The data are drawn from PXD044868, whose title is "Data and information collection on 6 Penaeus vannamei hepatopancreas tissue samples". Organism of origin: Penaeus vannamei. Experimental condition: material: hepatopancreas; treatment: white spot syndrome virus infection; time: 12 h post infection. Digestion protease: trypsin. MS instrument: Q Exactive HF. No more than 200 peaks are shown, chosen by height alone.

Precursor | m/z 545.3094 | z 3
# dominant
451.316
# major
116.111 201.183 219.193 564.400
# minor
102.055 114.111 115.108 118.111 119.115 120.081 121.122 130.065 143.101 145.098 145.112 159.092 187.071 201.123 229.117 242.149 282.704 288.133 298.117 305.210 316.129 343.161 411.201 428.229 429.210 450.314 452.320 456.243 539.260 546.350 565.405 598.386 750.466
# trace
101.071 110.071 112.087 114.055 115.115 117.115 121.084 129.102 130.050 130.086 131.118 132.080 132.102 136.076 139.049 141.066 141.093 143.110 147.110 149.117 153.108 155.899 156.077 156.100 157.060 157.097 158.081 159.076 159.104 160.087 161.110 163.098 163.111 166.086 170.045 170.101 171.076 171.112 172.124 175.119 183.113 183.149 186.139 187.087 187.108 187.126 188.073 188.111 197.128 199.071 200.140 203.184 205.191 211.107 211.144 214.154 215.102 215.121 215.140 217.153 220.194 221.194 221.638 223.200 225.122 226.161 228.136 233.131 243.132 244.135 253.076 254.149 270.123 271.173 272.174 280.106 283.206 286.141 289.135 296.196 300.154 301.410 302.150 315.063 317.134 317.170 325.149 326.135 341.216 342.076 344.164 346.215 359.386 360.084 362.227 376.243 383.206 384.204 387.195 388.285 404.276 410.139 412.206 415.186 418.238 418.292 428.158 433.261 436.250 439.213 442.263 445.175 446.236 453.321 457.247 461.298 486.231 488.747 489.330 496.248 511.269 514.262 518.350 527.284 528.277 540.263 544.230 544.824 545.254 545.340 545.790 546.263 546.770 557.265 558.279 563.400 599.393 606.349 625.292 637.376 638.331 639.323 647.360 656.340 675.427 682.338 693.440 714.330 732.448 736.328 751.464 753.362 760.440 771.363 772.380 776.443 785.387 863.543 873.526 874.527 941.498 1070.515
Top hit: EWLQVDLGELK(+304.21) (confidence 0.99)
Modified residues: an iTRAQ 8-plex tag on K11
Elemental formula: C68[13C]7H120N17[15N]O22
Precursor mass error: +2.1 ppm
Intensity explained: 48%
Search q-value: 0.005
Residues whose order the peaks leave open: E1-W2
Ions assigned: y1 (451.316); y1^2 (226.161); y2 (564.400); y2^2 (282.704); y3 (693.440); y4 (750.466); y5 (863.543); b2 (316.129); b3 (429.210); b4 (557.265); b5 (656.340); b6 (771.363); b9 (1070.515); y3-H2O (675.427); y4-H2O (732.448); b2-H2O (298.117); b3-H2O (411.201); b4-H2O (539.260); b5-H2O (638.331); b6-H2O (753.362); a1 (102.055); a2 (288.133); internal-LGE (300.154); internal-LQV (341.216); internal-QVD (343.161); internal-WLQ (428.229); internal-LQVD (456.243); immonium Q (101.071); immonium W (159.092); intact tag (305.210); tag reporter (114.111); tag reporter (115.108); tag reporter (115.115); tag reporter (116.111); tag reporter (117.115); tag reporter (118.111); tag reporter (119.115); tag reporter (121.122); y2^2 M+1 (283.206); a2 M+1 (289.135); b2 M+1 (317.134); internal-QVD M+1 (344.164); b3-H2O M+1 (412.206); y1 M+1 (452.320); y1 M+2 (453.321); internal-LQVD M+1 (457.247); b4-H2O M+1 (540.263); y2 M+1 (565.405); y4 M+1 (751.464)